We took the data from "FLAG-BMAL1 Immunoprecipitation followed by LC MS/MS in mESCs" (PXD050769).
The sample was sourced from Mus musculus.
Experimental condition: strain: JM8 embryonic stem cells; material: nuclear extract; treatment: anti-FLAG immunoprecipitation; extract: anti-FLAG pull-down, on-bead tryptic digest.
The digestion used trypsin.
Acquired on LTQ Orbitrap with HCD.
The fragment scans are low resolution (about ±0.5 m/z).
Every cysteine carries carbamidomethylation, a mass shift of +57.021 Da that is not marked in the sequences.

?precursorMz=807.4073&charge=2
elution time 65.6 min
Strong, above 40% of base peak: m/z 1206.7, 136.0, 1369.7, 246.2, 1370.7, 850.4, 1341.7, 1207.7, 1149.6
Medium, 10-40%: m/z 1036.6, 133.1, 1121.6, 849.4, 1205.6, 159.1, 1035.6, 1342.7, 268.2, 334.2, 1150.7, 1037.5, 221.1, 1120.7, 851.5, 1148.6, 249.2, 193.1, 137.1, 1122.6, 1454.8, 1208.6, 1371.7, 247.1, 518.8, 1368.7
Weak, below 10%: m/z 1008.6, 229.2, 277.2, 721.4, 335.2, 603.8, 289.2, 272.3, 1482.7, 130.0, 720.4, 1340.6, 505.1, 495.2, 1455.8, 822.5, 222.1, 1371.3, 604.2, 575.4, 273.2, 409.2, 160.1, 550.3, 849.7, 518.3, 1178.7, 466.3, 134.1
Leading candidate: ASISCRSSQSIVYR (confidence 0.45)
Neutral mass: 1612.800 Da
Labelled peaks:
* 136.0 = immonium Y
* 159.1 = b2+
* 272.3 = b3+
* 550.3 = y4+
* 849.4 = b8+